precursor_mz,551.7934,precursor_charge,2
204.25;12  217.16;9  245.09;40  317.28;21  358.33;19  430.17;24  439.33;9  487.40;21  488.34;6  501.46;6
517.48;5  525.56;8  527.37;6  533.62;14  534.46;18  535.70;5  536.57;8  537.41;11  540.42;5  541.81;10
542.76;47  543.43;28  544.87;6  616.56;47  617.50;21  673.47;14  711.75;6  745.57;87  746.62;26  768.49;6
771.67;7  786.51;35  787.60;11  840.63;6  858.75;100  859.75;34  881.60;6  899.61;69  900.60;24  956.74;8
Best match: DELEWLLGK
How sure: high, 99%
Not ruled out: none close
Mods: none
Calculated monoisotopic mass: 1101.5706 Da
Bonds covered: 7 of 8
Observed mass: 1101.572 Da
Order not shown by the fragments: D1-E2
Fragment annotation: y2 204.25 | a2 217.16 | b2 245.09 | y3 317.28 | b3 358.33 | y7(2+) 430.17 | b4 487.40 | b4 iso1 488.34 | parent-H2O(2+) 542.76 | y5 616.56 | y5 iso1 617.50 | b5 673.47 | y6 745.57 | y6 iso1 746.62 | b6-H2O 768.49 | b6 786.51 | b6 iso1 787.60 | y7-H2O 840.63 | y7 858.75 | y7 iso1 859.75 | b7-H2O 881.60 | b7 899.61 | b7 iso1 900.60 | b8 956.74

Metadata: The sample originates from Selaginella moellendorffii. Digestion protease: trypsin. Mass spectrometer used: Orbitrap Fusion Lumos. Low-resolution MS/MS; allow 0.5 m/z on fragment masses.